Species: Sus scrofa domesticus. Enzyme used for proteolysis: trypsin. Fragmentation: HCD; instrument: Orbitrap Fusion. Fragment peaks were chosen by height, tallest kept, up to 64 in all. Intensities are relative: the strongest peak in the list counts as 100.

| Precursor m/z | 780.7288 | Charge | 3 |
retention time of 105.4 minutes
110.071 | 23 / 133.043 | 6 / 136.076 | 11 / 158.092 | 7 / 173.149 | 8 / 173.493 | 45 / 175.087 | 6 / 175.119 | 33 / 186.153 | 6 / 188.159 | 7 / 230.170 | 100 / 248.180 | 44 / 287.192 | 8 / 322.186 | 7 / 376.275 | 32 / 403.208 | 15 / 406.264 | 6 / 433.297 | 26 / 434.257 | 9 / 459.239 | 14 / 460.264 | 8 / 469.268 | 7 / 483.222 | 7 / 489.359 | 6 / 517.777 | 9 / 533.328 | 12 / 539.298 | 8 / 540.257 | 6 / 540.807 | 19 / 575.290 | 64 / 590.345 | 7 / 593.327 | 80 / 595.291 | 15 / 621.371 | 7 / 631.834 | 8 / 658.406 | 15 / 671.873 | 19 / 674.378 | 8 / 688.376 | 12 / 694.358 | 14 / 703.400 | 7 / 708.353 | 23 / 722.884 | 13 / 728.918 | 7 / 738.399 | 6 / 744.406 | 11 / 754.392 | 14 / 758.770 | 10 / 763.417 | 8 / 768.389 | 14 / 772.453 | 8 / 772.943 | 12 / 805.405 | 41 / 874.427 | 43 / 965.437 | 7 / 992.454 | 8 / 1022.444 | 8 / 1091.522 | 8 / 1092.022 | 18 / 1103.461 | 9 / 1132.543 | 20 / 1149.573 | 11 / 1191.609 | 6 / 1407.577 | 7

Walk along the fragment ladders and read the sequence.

The precursor ion at m/z 780.7288 carries charge 3+, so its neutral mass is 2339.165 Da.

y series (read from the C-terminus; start 19.018, water plus a proton):
y1 376.275: +357.257 = K(+229.16)
y2 433.297: +57.022 = G
y3 593.327: +160.030 = C(+57.02)
y4 708.353: +115.026 = D
y5 805.405: +97.052 = P
y6 965.437: +160.032 = C(+57.02)
y8 1191.609: +226.172 = tentatively L/I + L/I
Last y -> MH+ (whole peptide): 1148.56 = an open gap

b ladder from the N-terminus, baseline proton = 1.007:
b1 287.192: +286.185 = G with the terminal +229.16
b2 434.257: +147.065 = F
b3 533.328: +99.071 = V
b5 763.417: +230.089 = possibly E + T, or M + V (order not shown)
b? 1149.573: +386.156 = an open gap

These steps get as far as (tmt)-GFV[230.089][386.156][226.172]C(cam)PDC(cam)GK(tmt), leaving the gaps open.

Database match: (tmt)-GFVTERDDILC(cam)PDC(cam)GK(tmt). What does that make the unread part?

TE weighs 230.090, for the gap of 230.089.
RDD weighs 386.155, for the gap of 386.156.
IL weighs 226.168, for the gap of 226.172.
Calculated mass 2339.166 Da; observed 2339.165 Da.

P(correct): 0.99
Peak annotations: y1 at 376.275 | y2 at 433.297 | y3 at 593.327 | y4 at 708.353 | y5 at 805.405 | y5^2 at 403.208 | y6 at 965.437 | y6^2 at 483.222 | y8 at 1191.609 | b1 at 287.192 | b2 at 434.257 | b3 at 533.328 | b5 at 763.417 | b6^2 at 460.264 | b7^2 at 517.777 | b8 at 1149.573 | b8^2 at 575.290 | b9^2 at 631.834 | b10^2 at 688.376 | b11^2 at 768.389 | b13^2 at 874.427 | b8-NH3 at 1132.543 | a2 at 406.264 | imm C(cam) at 133.043 | tag ion at 230.170